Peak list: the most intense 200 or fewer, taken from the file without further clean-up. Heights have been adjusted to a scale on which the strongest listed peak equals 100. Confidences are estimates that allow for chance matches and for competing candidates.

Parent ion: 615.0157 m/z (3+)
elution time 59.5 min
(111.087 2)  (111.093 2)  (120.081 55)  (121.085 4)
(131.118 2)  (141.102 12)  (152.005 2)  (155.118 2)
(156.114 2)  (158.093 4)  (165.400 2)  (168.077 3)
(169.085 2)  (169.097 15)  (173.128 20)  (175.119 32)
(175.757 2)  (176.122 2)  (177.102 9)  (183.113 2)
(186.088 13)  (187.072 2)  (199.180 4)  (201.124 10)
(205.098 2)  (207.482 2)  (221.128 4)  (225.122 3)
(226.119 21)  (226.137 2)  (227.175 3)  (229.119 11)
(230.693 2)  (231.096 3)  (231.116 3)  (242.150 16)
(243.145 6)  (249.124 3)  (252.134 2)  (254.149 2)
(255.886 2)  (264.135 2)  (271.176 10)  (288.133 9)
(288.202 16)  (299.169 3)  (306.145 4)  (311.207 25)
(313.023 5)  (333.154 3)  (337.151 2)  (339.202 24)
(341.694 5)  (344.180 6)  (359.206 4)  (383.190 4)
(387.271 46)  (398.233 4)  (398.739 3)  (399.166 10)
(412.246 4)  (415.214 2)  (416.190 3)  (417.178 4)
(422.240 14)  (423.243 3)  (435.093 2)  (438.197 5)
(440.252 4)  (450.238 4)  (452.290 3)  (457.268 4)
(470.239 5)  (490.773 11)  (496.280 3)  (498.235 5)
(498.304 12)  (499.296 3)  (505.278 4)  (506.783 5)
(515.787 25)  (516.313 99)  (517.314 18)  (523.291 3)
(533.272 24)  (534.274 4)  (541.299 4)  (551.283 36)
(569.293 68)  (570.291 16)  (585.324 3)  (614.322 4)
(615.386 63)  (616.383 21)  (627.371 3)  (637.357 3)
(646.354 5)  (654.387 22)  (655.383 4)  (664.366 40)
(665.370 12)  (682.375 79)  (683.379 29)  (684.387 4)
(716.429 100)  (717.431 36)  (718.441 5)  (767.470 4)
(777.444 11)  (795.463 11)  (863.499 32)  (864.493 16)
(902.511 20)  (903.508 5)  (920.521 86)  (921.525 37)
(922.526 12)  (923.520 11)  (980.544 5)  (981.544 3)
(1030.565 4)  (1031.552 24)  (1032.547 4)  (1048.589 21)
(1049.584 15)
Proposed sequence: PAGLTELLQGFTVEVLR
Assignment confidence: 99%
Modifications: none | Explained intensity: 77% | Protein's organism: Homo sapiens
Peak labels:
120.081  imm. F
121.085  imm. F M+1
141.102  a2
158.093  y1-NH3
169.097  b2
173.128  int. TV-CO
175.119  y1
176.122  y1 M+1
177.102  int. GF-CO
183.113  int. TV-H2O
186.088  int. QG
199.180  int. LL-CO
201.124  int. TV
205.098  int. GF
221.128  int. FT-CO
226.119  b3
227.175  int. LL
229.119  int. VE
231.096  int. TE
242.150  int. LQ
249.124  int. FT
271.176  y2-NH3
288.133  int. GFT-H2O
288.202  y2
299.169  int. LQG
306.145  int. GFT
311.207  a4
333.154  int. QGF
339.202  b4
344.180  int. LTE
387.271  y3
422.240  b5-H2O
423.243  b5-H2O M+1
440.252  b5
457.268  int. LTEL
498.304  y4-H2O
515.787  y9-H2O++
516.313  y4
517.314  y4 M+1
541.299  a6
551.283  b6-H2O
569.293  b6
570.291  b6 M+1
664.366  b7-H2O
665.370  b7-H2O M+1
682.375  b7
683.379  b7 M+1
684.387  b7 M+2
716.429  y6
717.431  y6 M+1
718.441  y6 M+2
767.470  a8
777.444  b8-H2O
795.463  b8
863.499  y7
902.511  y8-H2O
903.508  y8-H2O M+1
920.521  y8
921.525  y8 M+1
922.526  y8 M+2
980.544  b10
981.544  b10 M+1
1030.565  y9-H2O
1031.552  y9-NH3
1032.547  y9-NH3 M+1

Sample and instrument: Biological source: Homo sapiens. Fragmentation by HCD.